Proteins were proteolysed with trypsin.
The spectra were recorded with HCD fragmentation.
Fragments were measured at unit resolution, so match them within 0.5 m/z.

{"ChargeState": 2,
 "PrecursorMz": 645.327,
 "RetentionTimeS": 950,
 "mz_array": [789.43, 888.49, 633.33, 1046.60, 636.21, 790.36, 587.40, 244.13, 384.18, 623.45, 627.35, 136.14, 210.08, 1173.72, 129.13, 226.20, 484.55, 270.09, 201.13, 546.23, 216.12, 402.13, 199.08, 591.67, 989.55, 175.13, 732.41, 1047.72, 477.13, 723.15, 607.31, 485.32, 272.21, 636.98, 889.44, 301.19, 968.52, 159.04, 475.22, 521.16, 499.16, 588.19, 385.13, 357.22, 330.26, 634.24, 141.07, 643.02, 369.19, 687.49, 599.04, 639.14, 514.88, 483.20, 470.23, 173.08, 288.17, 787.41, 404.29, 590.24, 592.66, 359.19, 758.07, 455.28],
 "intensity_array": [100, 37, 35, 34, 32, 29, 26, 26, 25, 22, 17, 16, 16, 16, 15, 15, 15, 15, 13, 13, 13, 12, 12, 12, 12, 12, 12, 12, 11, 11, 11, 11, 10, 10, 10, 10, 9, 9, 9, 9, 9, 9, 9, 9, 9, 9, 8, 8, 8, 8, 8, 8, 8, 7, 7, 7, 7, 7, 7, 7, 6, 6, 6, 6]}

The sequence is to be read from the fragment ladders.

Neutral precursor mass: 1288.639 Da, from m/z 645.327 at charge 2+.

Stepping through the y ions from the C-terminus, beginning from water plus a proton (19.018):
y1 175.13: +156.11 = R
y3 404.29: +229.16 = a gap (could be D + N, or K/Q + T, in either order)
y4 475.22: +70.93 = A
y5 546.23: +71.01 = A
y6 633.33: +87.10 = S
y7 732.41: +99.08 = V
y8 789.43: +57.02 = G
y9 888.49: +99.06 = V
y10 989.55: +101.06 = T
y11 1046.60: +57.05 = G
Last y ion to MH+: 243.05 = a gap (could be D + K/Q, or E + N, or G + W, or R + S, in either order)

The b-ion series, read from the N-terminus, with a start of 1.007 (one proton):
b2 244.13: +243.12 = a gap (could be D + K/Q, or E + N, or G + W, or R + S, in either order)
b3 301.19: +57.06 = G
b4 402.13: +100.94 = T

From these steps alone: [gap 243.12]GTVGVSAA[gap 229.16]R.

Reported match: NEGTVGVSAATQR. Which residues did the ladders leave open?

243.12: NE, 243.086 by calculation
229.16: TQ, 229.106 by calculation
Calculated mass 1288.637 Da; observed 1288.639 Da.

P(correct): 99%
Ion assignments:
* 175.13 = y1
* 404.29 = y3
* 475.22 = y4
* 546.23 = y5
* 633.33 = y6
* 732.41 = y7
* 789.43 = y8
* 888.49 = y9
* 989.55 = y10
* 1046.60 = y11
* 244.13 = b2
* 301.19 = b3
* 402.13 = b4
* 514.88 = y11-H2O 2+
* 384.18 = b4-H2O
* 483.20 = b5-H2O
* 216.12 = a2
* 787.41 = a9
* 636.21 = precursor-H2O 2+
* 634.24 = y6 M+1
* 790.36 = y8 M+1
* 889.44 = y9 M+1
* 1047.72 = y11 M+1